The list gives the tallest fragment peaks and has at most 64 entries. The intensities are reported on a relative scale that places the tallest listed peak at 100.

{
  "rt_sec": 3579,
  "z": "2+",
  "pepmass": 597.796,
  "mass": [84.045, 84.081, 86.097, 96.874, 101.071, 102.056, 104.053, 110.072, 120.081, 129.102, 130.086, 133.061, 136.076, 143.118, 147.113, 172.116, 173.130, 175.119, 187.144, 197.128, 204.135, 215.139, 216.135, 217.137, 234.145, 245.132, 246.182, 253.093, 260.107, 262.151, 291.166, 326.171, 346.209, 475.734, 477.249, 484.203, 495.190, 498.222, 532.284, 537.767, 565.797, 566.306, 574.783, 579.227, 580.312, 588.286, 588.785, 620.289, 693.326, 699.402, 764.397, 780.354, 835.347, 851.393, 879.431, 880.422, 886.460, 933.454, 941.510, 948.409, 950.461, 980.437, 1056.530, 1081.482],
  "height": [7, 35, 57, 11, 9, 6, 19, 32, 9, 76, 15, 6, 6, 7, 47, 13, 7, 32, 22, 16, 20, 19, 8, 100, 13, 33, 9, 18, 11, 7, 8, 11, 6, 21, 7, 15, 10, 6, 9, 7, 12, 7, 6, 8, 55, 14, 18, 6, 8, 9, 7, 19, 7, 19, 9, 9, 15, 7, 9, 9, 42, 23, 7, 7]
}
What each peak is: {"y1": 147.113, "y2": 204.135, "y7": 764.397, "y8": 879.431, "y9": 950.461, "y9(2+)": 475.734, "b2": 245.132, "y1-H2O": 129.102, "y1-NH3": 130.086, "y9-CH4SO": 886.460, "a2": 217.137, "p-CH4SO(2+)": 565.797, "imm. K-NH3": 84.081, "imm. L/I": 86.097, "imm. M": 104.053}
Call: MIADAM(ox)DKVGK
Probability correct: 0.99
Other possibilities: none
Mods: oxidation on M6
Monoisotopic mass: 1193.5784 Da
Explained intensity: 46%
Measured neutral mass: 1193.577 Da
Order taken from the database: M1-I2, A5-V9

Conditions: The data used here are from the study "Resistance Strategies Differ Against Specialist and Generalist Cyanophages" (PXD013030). Recorded for this sample: organism: Synechococcus; treatment: cyanophage infection. Protein digestion was performed with trypsin. Acquired on Q Exactive with HCD.